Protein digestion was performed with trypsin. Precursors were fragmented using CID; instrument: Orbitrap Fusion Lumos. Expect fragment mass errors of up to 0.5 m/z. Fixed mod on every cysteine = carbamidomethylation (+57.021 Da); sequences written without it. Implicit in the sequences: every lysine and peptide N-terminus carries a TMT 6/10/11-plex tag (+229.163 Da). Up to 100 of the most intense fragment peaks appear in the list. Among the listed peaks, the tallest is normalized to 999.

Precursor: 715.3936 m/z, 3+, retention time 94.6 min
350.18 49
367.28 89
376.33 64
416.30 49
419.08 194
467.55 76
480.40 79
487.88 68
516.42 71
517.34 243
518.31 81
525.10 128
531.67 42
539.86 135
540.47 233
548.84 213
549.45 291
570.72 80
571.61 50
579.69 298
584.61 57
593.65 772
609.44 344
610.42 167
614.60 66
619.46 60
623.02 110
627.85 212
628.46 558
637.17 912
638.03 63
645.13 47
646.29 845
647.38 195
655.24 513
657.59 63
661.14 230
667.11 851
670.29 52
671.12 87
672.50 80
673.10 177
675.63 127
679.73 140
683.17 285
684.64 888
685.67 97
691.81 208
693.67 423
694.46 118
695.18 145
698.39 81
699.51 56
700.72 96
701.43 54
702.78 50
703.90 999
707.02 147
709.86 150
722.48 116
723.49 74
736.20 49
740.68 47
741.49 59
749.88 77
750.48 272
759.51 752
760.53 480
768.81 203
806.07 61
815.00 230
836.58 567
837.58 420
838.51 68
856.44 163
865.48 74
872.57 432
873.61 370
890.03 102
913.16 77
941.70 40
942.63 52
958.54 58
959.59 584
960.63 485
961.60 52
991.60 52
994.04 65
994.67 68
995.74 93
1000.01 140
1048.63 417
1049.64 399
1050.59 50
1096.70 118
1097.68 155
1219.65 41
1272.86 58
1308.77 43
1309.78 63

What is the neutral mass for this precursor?
Take the m/z, subtract 1.00728, multiply what remains by 3, and you get 2143.159 Da.

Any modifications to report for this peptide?
None.

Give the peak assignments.
416.30 -> y3 | 517.34 -> y4 | 646.29 -> y5 | 759.51 -> y6 | 872.57 -> y7 | 959.59 -> y8 | 1096.70 -> y9 | 548.84 -> y9^2 | 1308.77 -> y11 | 655.24 -> y11^2 | 768.81 -> y13^2 | 367.28 -> b1 | 609.44 -> b3 | 722.48 -> b4 | 836.58 -> b5 | 1048.63 -> b7 | 525.10 -> b7^2 | 637.17 -> b9^2 | 693.67 -> b10^2 | 749.88 -> b11^2 | 1000.01 -> b15^2 | 667.11 -> b15^3 | 539.86 -> y9-H2O^2 | 627.85 -> b9-H2O^2 | 684.64 -> b10-H2O^2 | 419.08 -> b5^2 or b9-H2O^3 | 593.65 -> b8^2 or y15^3 | 518.31 -> y4 iso1 | 610.42 -> b3 iso1 | 647.38 -> y5 iso1 | 760.53 -> y6 iso1

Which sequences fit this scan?
HLEINPDHSIIETLRQ [confident, 99%]

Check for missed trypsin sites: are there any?
Uncut after R15; total 1.

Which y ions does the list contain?
y3, y4, y5, y6, y7, y8, y9, y11 and y13.

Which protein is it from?
Heat shock protein HSP 90-alpha (HSP90AA1, P07900), residues 633 to 648.

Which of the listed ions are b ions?
b1, b3, b4, b5, b7, b9, b10, b11 and b15.